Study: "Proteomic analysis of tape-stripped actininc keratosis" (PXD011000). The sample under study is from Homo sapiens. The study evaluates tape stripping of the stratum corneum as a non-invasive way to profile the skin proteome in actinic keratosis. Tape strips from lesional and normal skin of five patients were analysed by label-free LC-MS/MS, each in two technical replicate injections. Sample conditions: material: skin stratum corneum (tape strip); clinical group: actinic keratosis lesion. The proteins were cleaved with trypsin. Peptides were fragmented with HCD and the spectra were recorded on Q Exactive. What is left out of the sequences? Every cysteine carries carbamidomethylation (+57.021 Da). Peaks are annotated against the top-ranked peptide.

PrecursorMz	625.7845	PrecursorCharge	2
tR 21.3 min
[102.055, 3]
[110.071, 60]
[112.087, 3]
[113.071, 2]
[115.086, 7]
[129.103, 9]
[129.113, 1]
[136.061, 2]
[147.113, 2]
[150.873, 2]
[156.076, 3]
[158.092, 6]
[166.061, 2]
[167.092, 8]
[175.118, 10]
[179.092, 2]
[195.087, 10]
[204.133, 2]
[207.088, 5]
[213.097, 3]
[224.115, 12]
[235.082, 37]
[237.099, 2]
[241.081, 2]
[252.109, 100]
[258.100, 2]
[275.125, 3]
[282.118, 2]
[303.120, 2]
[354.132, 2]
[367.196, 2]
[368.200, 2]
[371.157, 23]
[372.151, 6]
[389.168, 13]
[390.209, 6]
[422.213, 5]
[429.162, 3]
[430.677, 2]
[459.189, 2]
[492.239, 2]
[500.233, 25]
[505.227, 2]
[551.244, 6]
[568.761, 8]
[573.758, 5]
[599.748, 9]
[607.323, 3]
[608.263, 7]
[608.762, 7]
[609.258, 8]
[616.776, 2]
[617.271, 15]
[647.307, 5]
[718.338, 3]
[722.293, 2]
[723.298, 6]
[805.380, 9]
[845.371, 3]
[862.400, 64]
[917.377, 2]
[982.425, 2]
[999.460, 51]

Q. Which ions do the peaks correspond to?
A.
| m/z | ion |
|---|---|
| 175.118 | y1 +R |
| 390.209 | y3 +QS |
| 647.307 | y5 +QE |
| 805.380 | y7 +SA |
| 862.400 | y8 +G |
| 999.460 | y9 +H |
| 500.233 | y9++ |
| 568.761 | y10++ +H |
| 252.109 | b2 +NH |
| 389.168 | b3 +H |
| 158.092 | y1-NH3 |
| 845.371 | y8-NH3 |
| 982.425 | y9-NH3 |
| 235.082 | b2-NH3 |
| 371.157 | b3-H2O |
| 429.162 | b4-NH3 |
| 224.115 | a2 |
| 616.776 | p-H2O++ |
| 617.271 | p-NH3++ |
| 167.092 | internal HG-CO |
| 195.087 | internal HG |
| 275.125 | internal HH |
| 282.118 | internal HGS |
| 102.055 | immonium E |
| 110.071 | immonium H |
| 112.087 | immonium R-NH3 |
| 129.113 | immonium R |

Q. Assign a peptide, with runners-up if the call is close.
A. NHHGSAQEQSR 0.99

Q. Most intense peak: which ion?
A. The ion observed at m/z 252.109 is b2. It represents the first 2 residues (NH), charge 1+.

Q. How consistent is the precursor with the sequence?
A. Compared with the calculated m/z (625.7847), the error amounts to -0.3 ppm.

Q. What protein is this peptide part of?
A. Filaggrin (FLG, P20930), residues 644 to 654.